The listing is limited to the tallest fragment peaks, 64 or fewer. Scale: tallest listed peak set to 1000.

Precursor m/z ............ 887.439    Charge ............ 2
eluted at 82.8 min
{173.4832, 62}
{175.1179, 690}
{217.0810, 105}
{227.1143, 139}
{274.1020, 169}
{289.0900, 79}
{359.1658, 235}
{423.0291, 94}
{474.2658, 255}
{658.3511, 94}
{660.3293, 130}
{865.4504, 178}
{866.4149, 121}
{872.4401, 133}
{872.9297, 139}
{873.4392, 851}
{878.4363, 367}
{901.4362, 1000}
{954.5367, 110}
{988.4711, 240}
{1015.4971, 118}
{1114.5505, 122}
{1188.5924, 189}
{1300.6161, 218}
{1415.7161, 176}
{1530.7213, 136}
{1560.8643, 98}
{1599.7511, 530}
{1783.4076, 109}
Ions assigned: 175.1179 y1; 474.2658 y4; 660.3293 y6; 873.4392 y8; 988.4711 y9; 1188.5924 y11; 1415.7161 y13; 1530.7213 y14; 359.1658 b3; 901.4362 b8; 1015.4971 b9; 1114.5505 b10; 1300.6161 b12; 1599.7511 b15; 227.1143 b2-NH3; 878.4363 precursor-H2O^2+
First choice: SRDQVSIDNVGEALDR (confidence 0.99)
PTMs: none
Elemental formula: C71H120N24O29
Monoisotopic mass: 1772.8653 Da
Intensity explained: 78%
Bond coverage: 9 of 15
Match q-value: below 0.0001
Residues the ladder does not order: S1-R2, Q4-V5, S6-I7, G11-E12, A13-D15

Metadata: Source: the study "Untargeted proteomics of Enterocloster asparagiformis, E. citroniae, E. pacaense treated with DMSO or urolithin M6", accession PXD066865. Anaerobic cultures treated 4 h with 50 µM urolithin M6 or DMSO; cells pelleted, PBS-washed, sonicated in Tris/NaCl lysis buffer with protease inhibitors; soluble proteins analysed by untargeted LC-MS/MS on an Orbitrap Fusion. Recorded for this sample: material: cell lysate; treatment: vehicle (DMSO); time: 4 h. Proteins were subjected to digestion with trypsin. Mass spectrometer: Orbitrap Fusion.